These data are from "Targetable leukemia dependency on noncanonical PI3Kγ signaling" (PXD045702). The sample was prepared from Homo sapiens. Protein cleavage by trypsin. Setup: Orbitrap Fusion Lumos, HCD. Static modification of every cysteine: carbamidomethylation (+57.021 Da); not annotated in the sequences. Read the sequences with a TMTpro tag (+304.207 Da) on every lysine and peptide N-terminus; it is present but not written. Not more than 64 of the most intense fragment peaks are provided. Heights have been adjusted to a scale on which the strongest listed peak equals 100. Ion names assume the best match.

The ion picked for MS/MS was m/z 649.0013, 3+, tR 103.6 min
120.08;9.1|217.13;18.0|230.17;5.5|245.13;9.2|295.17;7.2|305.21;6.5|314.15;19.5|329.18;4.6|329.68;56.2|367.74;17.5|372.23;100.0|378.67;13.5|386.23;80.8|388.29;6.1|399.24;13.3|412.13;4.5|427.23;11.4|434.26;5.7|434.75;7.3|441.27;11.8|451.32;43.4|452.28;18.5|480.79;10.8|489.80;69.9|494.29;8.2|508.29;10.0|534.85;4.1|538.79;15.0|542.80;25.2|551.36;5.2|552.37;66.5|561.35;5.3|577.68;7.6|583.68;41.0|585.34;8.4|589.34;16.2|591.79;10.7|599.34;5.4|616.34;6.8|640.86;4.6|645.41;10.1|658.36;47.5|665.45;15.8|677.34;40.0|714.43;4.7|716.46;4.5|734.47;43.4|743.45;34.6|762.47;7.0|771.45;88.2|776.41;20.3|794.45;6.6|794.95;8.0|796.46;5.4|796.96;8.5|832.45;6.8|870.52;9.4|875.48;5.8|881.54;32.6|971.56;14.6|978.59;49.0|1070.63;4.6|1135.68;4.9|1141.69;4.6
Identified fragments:
120.08 Imm-F
217.13 int(PF-CO)
245.13 int(PF)
295.17 b2++
305.21 cleaved tag
329.68 b3-H3PO4++
367.74 y4-H3PO4++
378.67 b3++
386.23 b4-H3PO4++
412.13 int(PFS[Phospho])
434.75 b5-H3PO4++
441.27 y5-H3PO4++
451.32 y1
452.28 b1
489.80 y6-H3PO4++
508.29 b6-H3PO4++
538.79 y6++
552.37 y2
561.35 a2
589.34 b2
591.79 b7-H3PO4++
616.34 precursor-H3PO4+++
658.36 b3-H3PO4
665.45 y3
734.47 y4-H3PO4
771.45 b4-H3PO4
832.45 y4
881.54 y5-H3PO4
978.59 y6-H3PO4
ID: FHS[Phospho]LPFS[Phospho]LTK
Reliability: 99%
Precursor mass error: +0.6 ppm; Bond coverage: 8 of 9; Order taken from the database: P5-F6